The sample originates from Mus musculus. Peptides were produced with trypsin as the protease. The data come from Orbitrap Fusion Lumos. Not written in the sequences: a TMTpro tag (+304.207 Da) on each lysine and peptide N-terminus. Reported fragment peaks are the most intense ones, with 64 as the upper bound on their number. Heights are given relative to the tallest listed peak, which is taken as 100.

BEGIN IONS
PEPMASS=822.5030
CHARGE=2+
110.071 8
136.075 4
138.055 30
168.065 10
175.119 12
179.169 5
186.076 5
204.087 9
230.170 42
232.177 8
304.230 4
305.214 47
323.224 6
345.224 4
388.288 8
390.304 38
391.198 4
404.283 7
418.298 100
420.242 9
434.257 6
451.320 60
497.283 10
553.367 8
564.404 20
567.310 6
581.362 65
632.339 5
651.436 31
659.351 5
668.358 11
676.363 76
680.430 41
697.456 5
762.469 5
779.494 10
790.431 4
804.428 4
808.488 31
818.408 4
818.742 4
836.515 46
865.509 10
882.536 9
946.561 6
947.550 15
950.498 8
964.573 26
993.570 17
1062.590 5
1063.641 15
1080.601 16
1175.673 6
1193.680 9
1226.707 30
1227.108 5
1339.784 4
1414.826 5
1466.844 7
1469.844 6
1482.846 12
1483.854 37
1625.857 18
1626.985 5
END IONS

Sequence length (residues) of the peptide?
Number of residues: 9.

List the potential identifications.
#1 IYVQGQSLK (confidence 99%)

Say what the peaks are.
451.320 y1, 564.404 y2, 651.436 y3, 779.494 y4, 836.515 y5, 964.573 y6, 1063.641 y7, 1226.707 y8, 418.298 b1, 581.362 b2, 680.430 b3, 808.488 b4, 865.509 b5, 993.570 b6, 1080.601 b7, 1193.680 b8, 762.469 y4-NH3, 946.561 y6-H2O, 947.550 y6-NH3, 1062.590 b7-H2O, 1175.673 b8-H2O, 390.304 a1, 553.367 a2, 391.198 int YVQ, 136.075 imm Y, 305.214 cleaved tag

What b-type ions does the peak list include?
b1, b2, b3, b4, b5, b6, b7 and b8.